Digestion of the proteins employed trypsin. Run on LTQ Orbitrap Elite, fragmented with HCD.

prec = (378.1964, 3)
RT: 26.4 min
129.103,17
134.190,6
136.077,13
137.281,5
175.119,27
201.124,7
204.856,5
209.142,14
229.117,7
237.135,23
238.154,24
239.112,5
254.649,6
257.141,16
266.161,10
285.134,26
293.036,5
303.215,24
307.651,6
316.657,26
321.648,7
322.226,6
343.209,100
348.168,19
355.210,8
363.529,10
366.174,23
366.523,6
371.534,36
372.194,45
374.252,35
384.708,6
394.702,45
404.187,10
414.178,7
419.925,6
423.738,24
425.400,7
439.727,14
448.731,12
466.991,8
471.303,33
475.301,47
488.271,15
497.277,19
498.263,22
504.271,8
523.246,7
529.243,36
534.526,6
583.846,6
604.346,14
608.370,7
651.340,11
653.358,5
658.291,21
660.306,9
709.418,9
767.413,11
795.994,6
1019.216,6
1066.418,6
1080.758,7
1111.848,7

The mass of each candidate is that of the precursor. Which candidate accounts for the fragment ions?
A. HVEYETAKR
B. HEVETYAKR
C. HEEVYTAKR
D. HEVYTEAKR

It's A: HVEYETAKR. Matching b and y ions: 13 for A, 6 for B, 7 for C and 8 for D.

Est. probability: 99%
Marked peaks: 136.077 -> Imm-Y, 175.119 -> y1, 201.124 -> VE-28 internal, 209.142 -> a2, 229.117 -> VE internal, 237.135 -> b2, 238.154 -> y4^2, 303.215 -> y2, 348.168 -> b3-18, 366.174 -> b3, 372.194 -> prec-18^3, 374.252 -> y3, 439.727 -> y7-18^2, 448.731 -> y7^2, 475.301 -> y4, 498.263 -> y8^2, 529.243 -> b4, 604.346 -> y5, 658.291 -> b5, 767.413 -> y6